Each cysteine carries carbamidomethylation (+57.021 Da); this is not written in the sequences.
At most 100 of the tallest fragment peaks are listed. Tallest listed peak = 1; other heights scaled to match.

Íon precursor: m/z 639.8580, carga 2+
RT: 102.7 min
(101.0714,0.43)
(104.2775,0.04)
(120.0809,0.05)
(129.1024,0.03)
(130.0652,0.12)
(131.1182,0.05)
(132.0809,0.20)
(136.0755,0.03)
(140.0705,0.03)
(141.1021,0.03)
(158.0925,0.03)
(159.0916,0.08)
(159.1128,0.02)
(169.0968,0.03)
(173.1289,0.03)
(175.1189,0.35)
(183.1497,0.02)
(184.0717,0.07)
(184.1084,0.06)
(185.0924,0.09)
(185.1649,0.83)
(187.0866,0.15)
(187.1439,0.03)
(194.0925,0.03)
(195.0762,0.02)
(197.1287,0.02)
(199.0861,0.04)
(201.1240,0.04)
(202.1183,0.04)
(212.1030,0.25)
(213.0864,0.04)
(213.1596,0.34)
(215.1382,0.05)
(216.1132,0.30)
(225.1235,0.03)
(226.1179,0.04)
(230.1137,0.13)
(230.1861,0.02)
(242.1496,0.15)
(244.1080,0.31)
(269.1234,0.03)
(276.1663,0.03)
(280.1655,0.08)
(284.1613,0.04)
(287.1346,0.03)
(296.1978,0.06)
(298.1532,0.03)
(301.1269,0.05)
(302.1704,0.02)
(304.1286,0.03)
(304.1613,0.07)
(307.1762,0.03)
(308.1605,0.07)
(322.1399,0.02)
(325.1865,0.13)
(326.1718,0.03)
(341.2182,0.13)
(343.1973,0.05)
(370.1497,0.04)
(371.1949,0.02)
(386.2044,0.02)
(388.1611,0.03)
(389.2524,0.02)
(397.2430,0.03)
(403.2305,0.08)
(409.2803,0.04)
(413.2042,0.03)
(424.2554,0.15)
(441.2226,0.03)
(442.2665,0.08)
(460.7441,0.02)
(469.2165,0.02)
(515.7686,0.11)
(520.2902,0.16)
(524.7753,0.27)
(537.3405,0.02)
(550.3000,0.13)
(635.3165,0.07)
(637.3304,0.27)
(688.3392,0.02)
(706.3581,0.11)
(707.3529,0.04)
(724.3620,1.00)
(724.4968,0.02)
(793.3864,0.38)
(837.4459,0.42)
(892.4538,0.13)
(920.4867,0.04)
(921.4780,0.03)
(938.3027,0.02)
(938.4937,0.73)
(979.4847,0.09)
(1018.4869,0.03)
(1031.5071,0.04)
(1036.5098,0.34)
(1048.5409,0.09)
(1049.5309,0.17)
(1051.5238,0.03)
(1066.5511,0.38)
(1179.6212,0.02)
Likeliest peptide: VLQTISSFVER
Est. probability: 0.99
Modified residues: none
Chemical formula: C57H95N15O18
Theoretical neutral mass: 1277.6980 Da
Explained intensity: 64%
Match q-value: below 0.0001
Precursor neutral mass: 1277.701 Da
Stretches of unproven order: V1-L2
Identified fragments:
m/z 724.3620: y6+
m/z 185.1649: a2+
m/z 938.4937: y8+
m/z 101.0714: immonium Q
m/z 837.4459: y7+
m/z 1066.5511: y9+
m/z 175.1189: y1+
m/z 213.1596: b2+
m/z 524.7753: y9-H2O++
m/z 637.3304: y5+
m/z 212.1030: QT-H2O internal
m/z 1049.5309: y9-NH3+
m/z 424.2554: b4-H2O+
m/z 242.1496: LQ internal
m/z 230.1137: QT internal
m/z 325.1865: LQT-H2O internal
m/z 550.3000: y4+
m/z 341.2182: b3+
m/z 706.3581: y6-H2O+
m/z 1048.5409: y9-H2O+
m/z 403.2305: y3+
m/z 442.2665: b4+
m/z 304.1613: y2+
m/z 120.0809: immonium F
m/z 343.1973: LQT internal
m/z 215.1382: TI internal
m/z 202.1183: QT-CO internal
m/z 201.1240: IS internal
m/z 920.4867: y8-H2O+
m/z 284.1613: TIS-H2O internal
m/z 158.0925: y1-NH3+
m/z 187.1439: TI-CO internal
m/z 287.1346: y2-NH3+
m/z 304.1286: SSF-H2O internal
m/z 173.1289: IS-CO internal
m/z 322.1399: SSF internal
m/z 197.1287: TI-H2O internal
m/z 460.7441: y8-H2O++
m/z 386.2044: y3-NH3+
m/z 302.1704: TIS internal
m/z 537.3405: b5-H2O+

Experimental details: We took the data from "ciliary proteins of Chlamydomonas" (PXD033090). Taxonomy: Chlamydomonas reinhardtii. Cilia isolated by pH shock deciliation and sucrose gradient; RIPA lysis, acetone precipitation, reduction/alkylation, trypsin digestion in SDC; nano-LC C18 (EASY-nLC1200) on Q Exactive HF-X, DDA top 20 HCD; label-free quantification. Digestion was done with trypsin. Peptides were fragmented with HCD.